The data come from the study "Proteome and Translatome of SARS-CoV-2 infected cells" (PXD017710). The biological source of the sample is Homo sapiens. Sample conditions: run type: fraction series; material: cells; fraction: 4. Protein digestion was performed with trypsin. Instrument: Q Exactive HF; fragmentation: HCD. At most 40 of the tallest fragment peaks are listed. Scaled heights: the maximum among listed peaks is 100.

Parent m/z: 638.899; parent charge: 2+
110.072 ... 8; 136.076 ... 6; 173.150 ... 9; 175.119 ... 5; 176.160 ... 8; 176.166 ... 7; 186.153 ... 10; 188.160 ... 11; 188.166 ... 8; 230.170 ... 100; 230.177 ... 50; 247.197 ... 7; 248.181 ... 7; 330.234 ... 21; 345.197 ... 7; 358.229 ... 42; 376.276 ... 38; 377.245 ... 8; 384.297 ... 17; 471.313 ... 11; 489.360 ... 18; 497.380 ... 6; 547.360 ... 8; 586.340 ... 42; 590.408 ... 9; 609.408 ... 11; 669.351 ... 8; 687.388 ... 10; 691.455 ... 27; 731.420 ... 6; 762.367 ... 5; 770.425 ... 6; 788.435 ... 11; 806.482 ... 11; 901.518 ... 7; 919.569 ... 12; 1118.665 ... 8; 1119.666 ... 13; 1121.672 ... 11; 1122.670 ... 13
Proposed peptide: (tmt)-QLDTTLK(tmt), probability 0.99
Modifications: a TMT 6/10/11-plex tag on the N-terminus and a TMT 6/10/11-plex tag on K7
Chemical formula: C51[13C]8H103N11[15N]2O17
Monoisotopic mass: 1275.7804 Da
Bond coverage: 6 of 6
Precursor neutral mass: 1275.783 Da
Order not fixed by the main ion series: none
Ions assigned:
ion	m/z
y1	376.276
y2	489.360
y3	590.408
y4	691.455
y5	806.482
y6	919.569
b1	358.229
b2	471.313
b3	586.340
b4	687.388
b5	788.435
b6	901.518
b5-H2O	770.425
a1	330.234
whole tag	230.170